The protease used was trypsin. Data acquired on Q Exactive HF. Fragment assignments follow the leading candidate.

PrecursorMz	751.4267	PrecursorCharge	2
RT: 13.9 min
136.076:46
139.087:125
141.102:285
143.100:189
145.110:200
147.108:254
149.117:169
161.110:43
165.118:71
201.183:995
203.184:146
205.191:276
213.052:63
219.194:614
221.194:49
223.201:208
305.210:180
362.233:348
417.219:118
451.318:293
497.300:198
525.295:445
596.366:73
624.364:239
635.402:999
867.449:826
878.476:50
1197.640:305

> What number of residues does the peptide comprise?
A total of 8 residues.

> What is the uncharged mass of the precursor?
1500.839 Da, from (m/z − 1.00728) × 2.

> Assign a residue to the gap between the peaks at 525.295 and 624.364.
The observed gap, 99.069, agrees with the residue mass of valine (V), 99.068.

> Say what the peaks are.
y1 +K(+304.21) (451.318), y3 +PS (635.402), b1 +(+304.21)-G (362.233), b2 +Y (525.295), b3 +V (624.364), b5 +QD (867.449), a2 (497.300), a3 (596.366), Imm-Y (136.076), tag ion (305.210)

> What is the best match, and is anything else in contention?
(+304.21)-GYVQDPSK(+304.21) - 0.99

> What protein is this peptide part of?
Apolipoprotein A-I-1-like (A0A3Q1F658), residues 201 to 208.